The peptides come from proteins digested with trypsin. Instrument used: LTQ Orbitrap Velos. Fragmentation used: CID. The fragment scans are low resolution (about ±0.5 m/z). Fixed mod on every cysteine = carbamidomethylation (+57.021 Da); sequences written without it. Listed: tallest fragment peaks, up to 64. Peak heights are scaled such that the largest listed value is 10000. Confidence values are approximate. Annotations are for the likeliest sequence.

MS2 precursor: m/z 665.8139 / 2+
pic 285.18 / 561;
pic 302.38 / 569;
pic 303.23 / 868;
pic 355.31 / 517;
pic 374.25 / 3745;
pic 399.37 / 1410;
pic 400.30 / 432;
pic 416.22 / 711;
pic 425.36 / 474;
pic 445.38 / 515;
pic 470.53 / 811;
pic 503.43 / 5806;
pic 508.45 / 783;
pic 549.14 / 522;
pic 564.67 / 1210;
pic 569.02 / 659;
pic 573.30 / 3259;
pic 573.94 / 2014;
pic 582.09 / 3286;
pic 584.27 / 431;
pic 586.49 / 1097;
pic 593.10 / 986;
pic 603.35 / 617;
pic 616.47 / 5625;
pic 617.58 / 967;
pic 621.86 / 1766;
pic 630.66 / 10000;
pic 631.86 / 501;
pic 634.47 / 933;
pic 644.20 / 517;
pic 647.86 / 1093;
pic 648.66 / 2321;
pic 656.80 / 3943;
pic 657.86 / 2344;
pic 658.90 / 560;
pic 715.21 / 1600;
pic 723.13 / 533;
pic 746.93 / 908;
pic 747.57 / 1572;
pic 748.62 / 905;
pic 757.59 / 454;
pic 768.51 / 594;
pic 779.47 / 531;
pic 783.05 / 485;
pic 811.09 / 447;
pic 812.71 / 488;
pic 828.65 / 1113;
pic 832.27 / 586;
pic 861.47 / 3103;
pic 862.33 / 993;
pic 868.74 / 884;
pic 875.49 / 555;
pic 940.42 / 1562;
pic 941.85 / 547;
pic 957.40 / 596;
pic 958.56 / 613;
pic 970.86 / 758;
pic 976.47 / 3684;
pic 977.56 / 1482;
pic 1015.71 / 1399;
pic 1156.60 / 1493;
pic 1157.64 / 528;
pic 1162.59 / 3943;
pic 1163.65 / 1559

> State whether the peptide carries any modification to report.
No, nothing to report.

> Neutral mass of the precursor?
Mass (neutral) 1329.613 Da, computed as (m/z − 1.00728) × 2.

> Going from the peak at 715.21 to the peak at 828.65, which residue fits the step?
The interval measures 113.44 and matches leucine or isoleucine (L/I), residue mass 113.08.

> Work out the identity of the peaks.
285.18 (y2-H2O), 303.23 (y2), 355.31 (b3), 374.25 (y3), 503.43 (y4), 582.09 (y9(2+)), 584.27 (b5), 616.47 (y5), 617.58 (y5 13C), 630.66 (y10(2+)), 656.80 (p-H2O(2+)), 715.21 (b6), 747.57 (y6), 748.62 (y6 13C), 828.65 (b7), 861.47 (y7), 862.33 (y7 13C), 940.42 (b8-NH3), 957.40 (b8), 958.56 (y8-H2O), 976.47 (y8), 977.56 (y8 13C), 1156.60 (b10), 1157.64 (b10 13C), 1162.59 (y9), 1163.65 (y9 13C)

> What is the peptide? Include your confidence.
#1 APWDNMLEAQR | 0.99

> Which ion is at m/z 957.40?
The m/z 957.40 peak is b8, meaning the first 8 residues (APWDNMLE), charge 1+.

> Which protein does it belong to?
Catalase-peroxidase (katG, A0A8I2ZYR2), residues 413 to 423; the same sequence is also encoded elsewhere (other genes: 3).

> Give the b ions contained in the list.
b3, b5, b6, b7, b8 and b10.

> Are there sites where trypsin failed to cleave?
Zero.